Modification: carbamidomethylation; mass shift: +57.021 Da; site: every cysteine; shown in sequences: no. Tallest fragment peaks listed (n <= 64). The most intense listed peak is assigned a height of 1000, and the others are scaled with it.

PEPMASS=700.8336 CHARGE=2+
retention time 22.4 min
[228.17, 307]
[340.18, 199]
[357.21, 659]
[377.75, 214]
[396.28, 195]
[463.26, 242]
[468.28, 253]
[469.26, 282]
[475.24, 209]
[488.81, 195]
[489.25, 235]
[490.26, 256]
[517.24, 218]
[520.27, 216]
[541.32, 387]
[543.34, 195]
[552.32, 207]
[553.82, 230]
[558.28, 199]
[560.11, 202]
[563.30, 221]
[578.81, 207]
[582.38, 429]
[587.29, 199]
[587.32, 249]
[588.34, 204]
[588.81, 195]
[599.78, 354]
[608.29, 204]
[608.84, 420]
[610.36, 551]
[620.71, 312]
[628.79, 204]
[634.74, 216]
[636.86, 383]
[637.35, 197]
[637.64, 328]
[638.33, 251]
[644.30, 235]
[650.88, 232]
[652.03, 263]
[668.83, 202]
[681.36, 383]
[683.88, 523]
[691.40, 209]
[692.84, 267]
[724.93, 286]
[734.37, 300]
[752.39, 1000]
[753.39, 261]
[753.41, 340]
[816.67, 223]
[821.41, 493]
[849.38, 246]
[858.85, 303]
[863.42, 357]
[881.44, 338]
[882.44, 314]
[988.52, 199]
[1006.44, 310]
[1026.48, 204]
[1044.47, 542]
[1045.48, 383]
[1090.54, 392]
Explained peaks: 552.32 -> y4, 681.36 -> y5, 752.39 -> y6, 881.44 -> y7, 1044.47 -> y8, 587.32 -> y9^2+, 644.30 -> y10^2+, 228.17 -> b2, 357.21 -> b3, 520.27 -> b4, 849.38 -> b7, 489.25 -> b8^2+, 1090.54 -> b9, 610.36 -> b10^2+, 1026.48 -> y8-H2O, 340.18 -> b3-NH3, 753.39 -> y6 isotope, 1045.48 -> y8 isotope
Best match: LNEYEAEKIEY, 0.99
Mods: none; Formula: C63H93N13O23; Calculated mass: 1399.6507 Da; Precursor error: +1.4 ppm; Share of listed intensity explained: 35%; Bonds covered: 10 of 10; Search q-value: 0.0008; Protein match: SWI/SNF-related matrix-associated actin-dependent regulator of chromatin subfamily E member 1 (SMARCE1, Q969G3); Location: 116-126; Order not shown by the fragments: none

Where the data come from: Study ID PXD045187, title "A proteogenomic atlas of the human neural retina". The material is from Homo sapiens. Experimental condition: material: neural retina; clinical group: healthy (no visual impairment). Cleaved with chymotrypsin. Data were collected on timsTOF Pro 2. Fragment tolerance: 0.5 m/z.